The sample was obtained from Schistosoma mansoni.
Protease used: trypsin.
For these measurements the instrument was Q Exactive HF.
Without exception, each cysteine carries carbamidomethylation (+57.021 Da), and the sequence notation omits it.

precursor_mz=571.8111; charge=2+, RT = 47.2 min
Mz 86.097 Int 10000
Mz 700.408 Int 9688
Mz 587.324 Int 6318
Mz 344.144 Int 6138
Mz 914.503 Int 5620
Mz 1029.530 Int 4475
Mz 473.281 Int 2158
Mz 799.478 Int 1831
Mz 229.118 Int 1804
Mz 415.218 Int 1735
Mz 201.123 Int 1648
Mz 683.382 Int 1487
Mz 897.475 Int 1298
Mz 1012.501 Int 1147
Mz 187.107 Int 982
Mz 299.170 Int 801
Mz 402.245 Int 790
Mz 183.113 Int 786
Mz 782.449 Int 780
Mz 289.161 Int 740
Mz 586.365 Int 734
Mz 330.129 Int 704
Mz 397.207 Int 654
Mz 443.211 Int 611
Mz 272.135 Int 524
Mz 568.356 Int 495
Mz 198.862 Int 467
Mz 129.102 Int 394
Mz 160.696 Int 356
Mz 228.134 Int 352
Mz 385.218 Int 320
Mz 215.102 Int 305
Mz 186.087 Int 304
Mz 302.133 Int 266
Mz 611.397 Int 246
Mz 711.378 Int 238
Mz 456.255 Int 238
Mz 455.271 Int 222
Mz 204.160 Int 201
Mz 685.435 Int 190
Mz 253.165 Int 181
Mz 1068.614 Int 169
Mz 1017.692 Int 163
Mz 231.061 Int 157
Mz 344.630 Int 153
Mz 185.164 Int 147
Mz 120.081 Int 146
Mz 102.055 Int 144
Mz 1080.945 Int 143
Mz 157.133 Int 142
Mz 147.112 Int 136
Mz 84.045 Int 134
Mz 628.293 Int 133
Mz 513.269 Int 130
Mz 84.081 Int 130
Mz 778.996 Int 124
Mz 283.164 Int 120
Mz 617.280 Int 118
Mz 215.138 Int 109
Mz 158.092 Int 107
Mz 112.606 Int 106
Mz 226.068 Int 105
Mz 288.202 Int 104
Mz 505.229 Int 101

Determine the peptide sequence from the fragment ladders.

Since the precursor at m/z 571.8111 has charge 2+, its neutral mass is 1141.608 Da.

y-ion series, C-terminus onward, starting at 19.018 (water plus a proton):
y2 289.161: +270.143 = possibly N + R
y3 402.245: +113.084 = L/I
y4 473.281: +71.036 = A
y5 587.324: +114.043 = N
y6 700.408: +113.084 = L/I
y7 799.478: +99.070 = V
y8 914.503: +115.025 = D
y9 1029.530: +115.027 = D
Going from the last y ion to the whole peptide (MH+): 113.08 = L/I

b ions: N-terminus first, starting mass one proton (1.007):
b2 229.118: +228.111 = possibly D + L/I, or E + V, or M + P
b3 344.144: +115.026 = D
b4 443.211: +99.067 = V

Combined: LDDVLNAL{270.143}. These steps give only the mass of each gap. Leu and Ile weigh the same, so both are written L.

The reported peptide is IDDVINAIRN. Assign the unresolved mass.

270.143 Da is RN, whose residues add up to 270.144.
Total: 1141.609 Da calculated, 1141.608 Da from the precursor.

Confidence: confident
Ions assigned: imm(L/I) = 86.10, int. NA-CO = 158.09, int. NA = 186.09, int. DV-CO = 187.11, a2 = 201.12, int. DV = 215.10, int. IN = 228.13, b2 = 229.12, int. DD = 231.06, y2-NH3 = 272.14, y2 = 289.16, int. INA = 299.17, int. DDV = 330.13, b3 = 344.14, y3-NH3 = 385.22, y3 = 402.25, a4 = 415.22, b4 = 443.21, y4-H2O = 455.27, y4-NH3 = 456.26, y4 = 473.28, y5 = 587.32, y6-NH3 = 683.38, y6 = 700.41, y7-NH3 = 782.45, y7 = 799.48, y8-NH3 = 897.48, y8 = 914.50, y9-NH3 = 1012.50, y9 = 1029.53